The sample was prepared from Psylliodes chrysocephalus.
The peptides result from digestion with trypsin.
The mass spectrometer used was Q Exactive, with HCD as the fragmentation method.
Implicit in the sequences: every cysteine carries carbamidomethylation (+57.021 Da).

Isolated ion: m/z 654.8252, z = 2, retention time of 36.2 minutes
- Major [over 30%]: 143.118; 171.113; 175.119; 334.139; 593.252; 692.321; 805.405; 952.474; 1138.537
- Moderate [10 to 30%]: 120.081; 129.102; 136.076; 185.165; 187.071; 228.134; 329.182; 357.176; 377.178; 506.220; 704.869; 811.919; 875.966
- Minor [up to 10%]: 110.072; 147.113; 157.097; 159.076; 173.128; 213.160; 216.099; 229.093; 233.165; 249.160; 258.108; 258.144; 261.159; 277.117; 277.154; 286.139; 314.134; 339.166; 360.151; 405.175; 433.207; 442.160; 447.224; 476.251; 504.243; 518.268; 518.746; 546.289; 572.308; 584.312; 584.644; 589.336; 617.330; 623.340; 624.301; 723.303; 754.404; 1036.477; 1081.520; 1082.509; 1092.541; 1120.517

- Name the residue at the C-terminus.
  Arginine (R)

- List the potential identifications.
  #1 AVGEFIVSESDR	99%

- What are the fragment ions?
  175.12 y1, 377.18 y3, 506.22 y4, 593.25 y5, 692.32 y6, 805.41 y7, 952.47 y8, 1081.52 y9, 1138.54 y10, 171.11 b2, 228.13 b3, 357.18 b4, 504.24 b5, 617.33 b6, 360.15 y3-NH3, 1120.52 y10-H2O, 339.17 b4-H2O, 143.12 a2, 329.18 a4, 476.25 a5, 589.34 a6, 129.10 internal-VG-CO, 157.10 internal-VG, 159.08 internal-GE-CO, 185.17 internal-IV-CO, 187.07 internal-GE, 213.16 internal-IV, 233.17 internal-FI-CO, 261.16 internal-FI, 277.12 internal-EF, 286.14 internal-VGE, 334.14 internal-GEF, 433.21 internal-VGEF, 447.22 internal-GEFI, 120.08 imm F

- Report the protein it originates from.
  Reelin domain-containing protein (PSYICH_LOCUS8487, A0A9P0CVI8), residues 82 to 93.

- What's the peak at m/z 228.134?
  m/z 228.134 is labelled b3, which refers to the first 3 residues (AVG), charge 1+.